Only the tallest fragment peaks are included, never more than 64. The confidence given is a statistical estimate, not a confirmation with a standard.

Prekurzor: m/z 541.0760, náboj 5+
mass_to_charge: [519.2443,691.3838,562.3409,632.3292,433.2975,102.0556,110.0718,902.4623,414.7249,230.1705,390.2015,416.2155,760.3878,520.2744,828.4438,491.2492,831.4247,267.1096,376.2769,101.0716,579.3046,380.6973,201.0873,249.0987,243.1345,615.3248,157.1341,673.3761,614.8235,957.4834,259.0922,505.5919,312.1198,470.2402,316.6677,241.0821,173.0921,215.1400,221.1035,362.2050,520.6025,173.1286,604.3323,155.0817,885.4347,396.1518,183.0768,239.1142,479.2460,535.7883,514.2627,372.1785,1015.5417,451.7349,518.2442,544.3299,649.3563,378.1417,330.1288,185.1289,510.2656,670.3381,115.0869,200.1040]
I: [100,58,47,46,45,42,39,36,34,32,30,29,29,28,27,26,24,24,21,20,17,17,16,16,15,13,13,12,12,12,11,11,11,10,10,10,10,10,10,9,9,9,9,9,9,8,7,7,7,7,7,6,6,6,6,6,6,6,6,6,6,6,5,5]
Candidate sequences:
1. [+229.1629]-C[+57.0215]ELQAALEEAEASLEHEEGK[+229.1629] (prob. 0.50)
2. [+229.1629]-C[+57.0215]EIQAALEEAEASLEHEEGK[+229.1629] (prob. 0.50)
Fragment ions (best match): 376.2769 = y1; 433.2975 = y2; 562.3409 = y3; 691.3838 = y4; 828.4438 = y5; 414.7249 = y5^2; 957.4834 = y6; 479.2460 = y6^2; 535.7883 = y7^2; 579.3046 = y8^2; 614.8235 = y9^2; 390.2015 = b1; 519.2443 = b2; 632.3292 = b3; 760.3878 = b4; 831.4247 = b5; 902.4623 = b6; 1015.5417 = b7; 544.3299 = y3-H2O; 673.3761 = y4-H2O; 470.2402 = y6-H2O^2; 670.3381 = y10-H2O^2; 885.4347 = b6-NH3; 362.2050 = a1; 491.2492 = a2; 604.3323 = a3; 157.1341 = int AL-CO; 173.0921 = int EA-CO; 183.0768 = int EA-H2O; 185.1289 = int AL; 200.1040 = int QA; 201.0873 = int EA; 215.1400 = int EL-CO; 239.1142 = int EH-CO; 241.0821 = int EE-H2O; 243.1345 = int EL; 249.0987 = int EH-H2O; 259.0922 = int EE; 267.1096 = int EH; 312.1198 = int EEA-H2O; 330.1288 = int EEA; 372.1785 = int LEE; 378.1417 = int EHE-H2O; 396.1518 = int EHE; 101.0716 = imm(Q); 102.0556 = imm(E); 110.0718 = imm(H); 230.1705 = whole tag; 615.3248 = y9^2 M+1

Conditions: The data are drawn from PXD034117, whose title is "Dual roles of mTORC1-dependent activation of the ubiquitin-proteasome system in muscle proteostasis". The analysed material came from Mus musculus. The protease here was trypsin. Data acquired on Q Exactive HF.